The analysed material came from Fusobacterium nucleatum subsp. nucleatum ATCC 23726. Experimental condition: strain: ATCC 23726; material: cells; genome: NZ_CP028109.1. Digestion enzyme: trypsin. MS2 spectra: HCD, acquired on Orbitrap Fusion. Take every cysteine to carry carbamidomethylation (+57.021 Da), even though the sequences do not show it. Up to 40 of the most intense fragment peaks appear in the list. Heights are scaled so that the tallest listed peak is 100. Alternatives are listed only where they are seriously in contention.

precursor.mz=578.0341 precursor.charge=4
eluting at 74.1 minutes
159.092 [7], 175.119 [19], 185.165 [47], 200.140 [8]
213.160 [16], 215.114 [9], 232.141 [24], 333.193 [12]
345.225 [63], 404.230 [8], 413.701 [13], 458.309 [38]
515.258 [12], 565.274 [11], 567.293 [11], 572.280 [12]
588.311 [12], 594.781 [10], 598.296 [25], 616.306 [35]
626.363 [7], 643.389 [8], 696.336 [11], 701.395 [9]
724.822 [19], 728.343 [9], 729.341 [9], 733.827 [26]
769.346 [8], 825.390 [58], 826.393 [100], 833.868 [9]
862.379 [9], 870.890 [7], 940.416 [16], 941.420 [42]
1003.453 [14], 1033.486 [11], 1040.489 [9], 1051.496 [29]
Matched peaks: y_1 = 175.12 | y_2 = 232.14 | y_3 = 345.23 | y_4 = 458.31 | y_6 = 643.39 | b_8 = 1051.50 | b_9++ = 594.78 | b_11++ = 733.83 | b_12++ = 769.35 | b_13++ = 833.87 | b_14++ = 862.38 | y_2-NH3 = 215.11 | y_6-NH3 = 626.36 | b_8-H2O = 1033.49 | b_11-H2O++ = 724.82 | imm W = 159.09
Possible peptides:
- EDVVREWHHYDAEGQILGR (high)
Mods: none
Formula: C101H149N31O32
Explained intensity: 37%
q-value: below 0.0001
Source protein: Large ribosomal subunit protein uL13 (rplM, D5R9X0)
Protein's organism: Fusobacterium nucleatum
Residues the ladder does not order: E1-H8, Y10-D11